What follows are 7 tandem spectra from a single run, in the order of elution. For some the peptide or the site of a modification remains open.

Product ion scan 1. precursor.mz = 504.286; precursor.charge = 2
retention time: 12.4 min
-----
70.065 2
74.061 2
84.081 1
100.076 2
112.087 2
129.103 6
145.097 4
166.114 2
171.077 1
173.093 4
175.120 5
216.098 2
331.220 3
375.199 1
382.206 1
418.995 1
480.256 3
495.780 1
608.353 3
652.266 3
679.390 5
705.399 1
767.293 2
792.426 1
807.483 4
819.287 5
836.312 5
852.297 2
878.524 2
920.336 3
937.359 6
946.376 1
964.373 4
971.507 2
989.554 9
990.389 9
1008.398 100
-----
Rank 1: EAKAKGTFR
Confidence in the match: high
Calculated monoisotopic mass: 1006.5560 Da
Intensity explained: 14%
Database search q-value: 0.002
Protein's organism: Homo sapiens
Residues whose order the peaks leave open: G6-F8
Peak identities: 175.12: y1, 480.26: y4, 608.35: y5, 679.39: y6, 807.48: y7, 878.52: y8, 382.21: b4-H2O, 173.09: a2, 74.06: immonium T, 84.08: immonium K-NH3, 112.09: immonium R-NH3

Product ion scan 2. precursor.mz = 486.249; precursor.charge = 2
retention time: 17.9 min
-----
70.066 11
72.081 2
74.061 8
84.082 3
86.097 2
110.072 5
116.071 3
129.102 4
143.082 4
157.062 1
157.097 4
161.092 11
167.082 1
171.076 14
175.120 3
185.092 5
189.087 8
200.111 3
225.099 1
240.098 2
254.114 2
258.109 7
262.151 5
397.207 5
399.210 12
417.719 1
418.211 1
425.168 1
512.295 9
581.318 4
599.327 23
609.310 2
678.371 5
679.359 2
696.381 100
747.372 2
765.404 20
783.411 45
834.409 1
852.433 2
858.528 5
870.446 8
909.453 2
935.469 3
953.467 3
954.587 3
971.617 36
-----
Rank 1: TSSPSLHSR
Confidence in the match: very high
Calculated monoisotopic mass: 970.4832 Da
Intensity explained: 78%
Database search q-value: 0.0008
Protein's organism: Homo sapiens
Residues whose order the peaks leave open: none
Peak identities: 175.12: y1, 262.15: y2, 399.21: y3, 512.30: y4, 599.33: y5, 696.38: y6, 783.41: y7, 870.45: y8, 189.09: b2, 581.32: y5-H2O, 678.37: y6-H2O, 679.36: y6-NH3, 765.40: y7-H2O, 852.43: y8-H2O, 171.08: b2-H2O, 258.11: b3-H2O, 74.06: a1, 161.09: a2, 157.10: int. SP-CO, 167.08: int. SP-H2O, 185.09: int. SP, 225.10: int. HS, 70.07: immonium P, 86.10: immonium L/I, 110.07: immonium H

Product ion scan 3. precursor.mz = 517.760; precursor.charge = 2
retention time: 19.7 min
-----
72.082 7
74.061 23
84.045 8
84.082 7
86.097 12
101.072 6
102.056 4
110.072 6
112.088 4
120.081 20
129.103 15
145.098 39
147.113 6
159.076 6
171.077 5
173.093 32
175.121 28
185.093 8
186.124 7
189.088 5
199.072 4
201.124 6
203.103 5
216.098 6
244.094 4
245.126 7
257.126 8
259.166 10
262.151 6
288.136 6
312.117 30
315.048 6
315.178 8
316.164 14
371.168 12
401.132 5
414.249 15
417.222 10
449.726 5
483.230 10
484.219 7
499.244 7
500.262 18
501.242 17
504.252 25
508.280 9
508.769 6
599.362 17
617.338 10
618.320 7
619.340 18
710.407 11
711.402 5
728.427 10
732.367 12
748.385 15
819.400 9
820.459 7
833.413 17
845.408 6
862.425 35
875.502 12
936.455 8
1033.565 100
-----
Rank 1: TANESSNALK
Confidence in the match: high
Calculated monoisotopic mass: 1033.5040 Da
Intensity explained: 27%
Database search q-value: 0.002
Protein's organism: Homo sapiens
Residues whose order the peaks leave open: T1-A2, S5-L9
Peak identities: 147.11: y1, 619.34: y6, 748.39: y7, 862.43: y8, 173.09: b2, 129.10: y1-H2O, 845.41: y8-NH3, 74.06: a1, 145.10: a2, 84.05: immonium E-H2O, 84.08: immonium K-NH3, 86.10: immonium L/I, 102.06: immonium E

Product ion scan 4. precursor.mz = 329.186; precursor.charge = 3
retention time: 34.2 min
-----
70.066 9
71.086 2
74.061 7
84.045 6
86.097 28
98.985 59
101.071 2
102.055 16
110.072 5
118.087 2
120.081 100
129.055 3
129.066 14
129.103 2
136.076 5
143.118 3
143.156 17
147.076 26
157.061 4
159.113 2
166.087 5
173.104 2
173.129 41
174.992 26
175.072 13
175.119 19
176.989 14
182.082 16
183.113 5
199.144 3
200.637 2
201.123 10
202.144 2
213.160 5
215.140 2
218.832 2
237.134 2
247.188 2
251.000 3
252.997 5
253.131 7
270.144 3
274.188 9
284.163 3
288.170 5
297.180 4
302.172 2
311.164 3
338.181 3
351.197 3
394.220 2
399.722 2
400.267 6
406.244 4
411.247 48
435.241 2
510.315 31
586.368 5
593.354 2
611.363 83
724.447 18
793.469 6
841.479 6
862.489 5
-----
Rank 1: SSSLTVHVR
Confidence in the match: very high
Calculated monoisotopic mass: 984.5352 Da
Intensity explained: 42%
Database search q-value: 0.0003
Protein's organism: Homo sapiens
Residues whose order the peaks leave open: none
Peak identities: 175.12: y1, 274.19: y2, 411.25: y3, 510.32: y4, 611.36: y5, 724.45: y6, 406.24: y7++, 175.07: b2, 394.22: y3-NH3, 593.35: y5-H2O, 297.18: y5-H2O++, 793.47: y7-H2O, 157.06: b2-H2O, 147.08: a2, 284.16: int. SLT-H2O, 302.17: int. SLT, 338.18: int. TVH, 74.06: immonium T, 86.10: immonium L/I, 110.07: immonium H

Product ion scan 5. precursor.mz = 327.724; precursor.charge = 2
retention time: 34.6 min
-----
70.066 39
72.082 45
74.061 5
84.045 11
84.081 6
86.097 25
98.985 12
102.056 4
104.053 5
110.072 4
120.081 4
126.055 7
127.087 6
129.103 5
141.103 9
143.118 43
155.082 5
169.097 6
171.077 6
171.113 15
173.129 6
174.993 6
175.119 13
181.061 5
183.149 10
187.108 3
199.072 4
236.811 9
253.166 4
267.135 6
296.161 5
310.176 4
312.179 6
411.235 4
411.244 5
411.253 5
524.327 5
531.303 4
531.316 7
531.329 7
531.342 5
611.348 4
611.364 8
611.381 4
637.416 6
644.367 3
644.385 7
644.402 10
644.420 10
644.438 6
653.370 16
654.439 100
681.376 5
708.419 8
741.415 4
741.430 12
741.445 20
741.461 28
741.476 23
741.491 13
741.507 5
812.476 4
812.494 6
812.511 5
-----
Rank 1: not identified

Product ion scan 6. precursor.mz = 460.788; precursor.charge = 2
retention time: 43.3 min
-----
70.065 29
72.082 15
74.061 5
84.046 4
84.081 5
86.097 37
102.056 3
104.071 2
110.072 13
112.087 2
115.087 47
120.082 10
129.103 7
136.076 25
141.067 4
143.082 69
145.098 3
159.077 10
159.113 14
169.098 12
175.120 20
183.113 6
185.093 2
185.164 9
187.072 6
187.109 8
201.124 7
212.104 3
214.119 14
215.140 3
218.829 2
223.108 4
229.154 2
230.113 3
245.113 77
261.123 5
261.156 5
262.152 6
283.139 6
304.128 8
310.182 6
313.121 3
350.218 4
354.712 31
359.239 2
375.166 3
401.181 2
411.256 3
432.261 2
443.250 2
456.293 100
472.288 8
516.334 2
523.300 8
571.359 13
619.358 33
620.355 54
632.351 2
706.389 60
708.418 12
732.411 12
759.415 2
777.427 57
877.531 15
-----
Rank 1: unassigned

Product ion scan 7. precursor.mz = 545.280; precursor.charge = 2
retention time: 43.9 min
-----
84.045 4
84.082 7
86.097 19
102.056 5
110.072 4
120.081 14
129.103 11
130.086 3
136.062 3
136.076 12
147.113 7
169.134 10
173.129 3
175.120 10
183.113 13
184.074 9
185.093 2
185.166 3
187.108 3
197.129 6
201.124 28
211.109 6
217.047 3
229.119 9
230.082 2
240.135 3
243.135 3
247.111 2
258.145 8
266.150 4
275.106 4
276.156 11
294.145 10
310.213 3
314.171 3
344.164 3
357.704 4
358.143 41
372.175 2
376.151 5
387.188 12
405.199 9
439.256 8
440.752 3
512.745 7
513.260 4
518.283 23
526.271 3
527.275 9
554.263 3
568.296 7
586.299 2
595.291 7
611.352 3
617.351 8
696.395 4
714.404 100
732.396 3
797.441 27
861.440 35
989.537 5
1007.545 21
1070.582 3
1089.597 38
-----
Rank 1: EVM(+15.99)PVLEEK
Confidence in the match: very high
Calculated monoisotopic mass: 1088.5424 Da
Intensity explained: 67%
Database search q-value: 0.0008
Protein's organism: Homo sapiens
Residues whose order the peaks leave open: E1-V2
Peak identities: 147.11: y1, 276.16: y2, 405.20: y3, 518.28: y4, 617.35: y5, 714.40: y6, 357.70: y6++, 861.44: y7, 229.12: b2, 376.15: b3, 129.10: y1-H2O, 130.09: y1-NH3, 258.15: y2-H2O, 387.19: y3-H2O, 696.40: y6-H2O, 797.44: y7-CH4SO, 211.11: b2-H2O, 358.14: b3-H2O, 554.26: b5-H2O, 102.06: a1, 201.12: a2, 169.13: int. PV-CO, 197.13: int. PV, 243.14: int. LE, 247.11: int. VM(+15.99), 310.21: int. PVL, 344.16: int. VM(+15.99)P, 372.18: int. LEE, 439.26: int. PVLE, 568.30: int. PVLEE, 84.05: immonium E-H2O, 84.08: immonium K-NH3, 86.10: immonium L/I

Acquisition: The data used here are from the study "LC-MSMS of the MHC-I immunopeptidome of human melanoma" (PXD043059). Sample species: Homo sapiens. Enzyme field: none; sample not digested. Which instrument? orbitrap.